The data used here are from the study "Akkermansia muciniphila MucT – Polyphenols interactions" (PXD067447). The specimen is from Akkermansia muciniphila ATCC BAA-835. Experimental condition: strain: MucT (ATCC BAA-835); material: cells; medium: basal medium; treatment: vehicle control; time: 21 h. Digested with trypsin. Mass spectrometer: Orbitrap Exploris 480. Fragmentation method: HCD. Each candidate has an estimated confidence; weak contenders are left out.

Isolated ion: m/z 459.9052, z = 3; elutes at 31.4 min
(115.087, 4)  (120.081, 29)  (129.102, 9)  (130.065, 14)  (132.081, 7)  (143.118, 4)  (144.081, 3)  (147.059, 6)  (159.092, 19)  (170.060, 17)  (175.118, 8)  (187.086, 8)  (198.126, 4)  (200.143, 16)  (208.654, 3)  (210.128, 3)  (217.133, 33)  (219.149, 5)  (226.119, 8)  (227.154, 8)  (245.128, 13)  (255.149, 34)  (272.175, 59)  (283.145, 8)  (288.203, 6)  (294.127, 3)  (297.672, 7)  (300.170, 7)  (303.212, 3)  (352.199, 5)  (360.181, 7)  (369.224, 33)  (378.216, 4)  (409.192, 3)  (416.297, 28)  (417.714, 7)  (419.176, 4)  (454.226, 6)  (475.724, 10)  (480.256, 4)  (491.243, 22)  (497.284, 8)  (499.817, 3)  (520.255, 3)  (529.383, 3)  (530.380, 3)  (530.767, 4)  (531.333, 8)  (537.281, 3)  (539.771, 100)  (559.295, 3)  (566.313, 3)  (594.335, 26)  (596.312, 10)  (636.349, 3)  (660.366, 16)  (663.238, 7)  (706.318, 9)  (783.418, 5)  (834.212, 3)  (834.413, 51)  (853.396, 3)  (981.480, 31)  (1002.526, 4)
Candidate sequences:
1. WLPFC(pam)EDLRK [60%]
2. WLPFC(pam)EDIRK [25%]
Ions assigned (first sequence):
(115.087, 4)(unassigned)  (120.081, 29)(imm(F))  (129.102, 9)(y1-H2O)  (130.065, 14)(unassigned)  (132.081, 7)(unassigned)  (143.118, 4)(unassigned)  (144.081, 3)(unassigned)  (147.059, 6)(unassigned)  (159.092, 19)(imm(W))  (170.060, 17)(unassigned)  (175.118, 8)(unassigned)  (187.086, 8)(unassigned)  (198.126, 4)(unassigned)  (200.143, 16)(unassigned)  (208.654, 3)(y3++)  (210.128, 3)(unassigned)  (217.133, 33)(internal PF-CO)  (219.149, 5)(unassigned)  (226.119, 8)(unassigned)  (227.154, 8)(unassigned)  (245.128, 13)(internal PF)  (255.149, 34)(unassigned)  (272.175, 59)(a2)  (283.145, 8)(unassigned)  (288.203, 6)(unassigned)  (294.127, 3)(unassigned)  (297.672, 7)(unassigned)  (300.170, 7)(b2)  (303.212, 3)(y2)  (352.199, 5)(unassigned)  (360.181, 7)(y8+++)  (369.224, 33)(a3)  (378.216, 4)(unassigned)  (409.192, 3)(unassigned)  (416.297, 28)(y3)  (417.714, 7)(y6++)  (419.176, 4)(internal PFC(pam))  (454.226, 6)(p-NH3+++)  (475.724, 10)(unassigned)  (480.256, 4)(unassigned)  (491.243, 22)(y7++)  (497.284, 8)(unassigned)  (499.817, 3)(unassigned)  (520.255, 3)(unassigned)  (529.383, 3)(unassigned)  (530.380, 3)(unassigned)  (530.767, 4)(y8-H2O++)  (531.333, 8)(unassigned)  (537.281, 3)(unassigned)  (539.771, 100)(y8++)  (559.295, 3)(unassigned)  (566.313, 3)(unassigned)  (594.335, 26)(unassigned)  (596.312, 10)(y9++)  (636.349, 3)(unassigned)  (660.366, 16)(y5)  (663.238, 7)(internal PFC(pam)ED)  (706.318, 9)(unassigned)  (783.418, 5)(unassigned)  (834.212, 3)(unassigned)  (834.413, 51)(y6)  (853.396, 3)(unassigned)  (981.480, 31)(y7)  (1002.526, 4)(unassigned)